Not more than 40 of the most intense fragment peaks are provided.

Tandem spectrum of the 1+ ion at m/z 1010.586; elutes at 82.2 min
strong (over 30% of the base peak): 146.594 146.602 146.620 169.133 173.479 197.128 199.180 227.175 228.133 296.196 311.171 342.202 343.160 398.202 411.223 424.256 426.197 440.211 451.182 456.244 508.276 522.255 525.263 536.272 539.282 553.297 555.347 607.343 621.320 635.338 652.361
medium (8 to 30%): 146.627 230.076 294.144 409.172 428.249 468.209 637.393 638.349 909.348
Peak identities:
a2	199.180
b2	227.175
internal PVV	296.196
internal NPV	311.171
b3	342.202
internal LDN	343.160
internal PVVQ	424.256
internal DNPV	426.197
a4	428.249
internal LDNP	440.211
b4	456.244
b5-NH3	536.272
b5	553.297
y5	555.347
b6-NH3	635.338
b6	652.361
Rank 1: ILDNPVVQL
Match probability: 0.98
PTMs: none
Share of listed intensity explained: 49%
Bonds covered: 5 of 8
Neutral mass: 1009.579 Da
Order taken from the database: V7-L9

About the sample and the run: Taxonomy: Homo sapiens. Conditions of this sample: run type: fraction series; strain: SK-N-MC expressing HLA-A*02:01; material: cells; health: Ewing sarcoma; treatment: untreated; extract: HLA class I peptides (bb7.2 immunoprecipitation); fraction: 4. Data were acquired on peptides that had not been treated with a protease. The measurements were made on Orbitrap Fusion.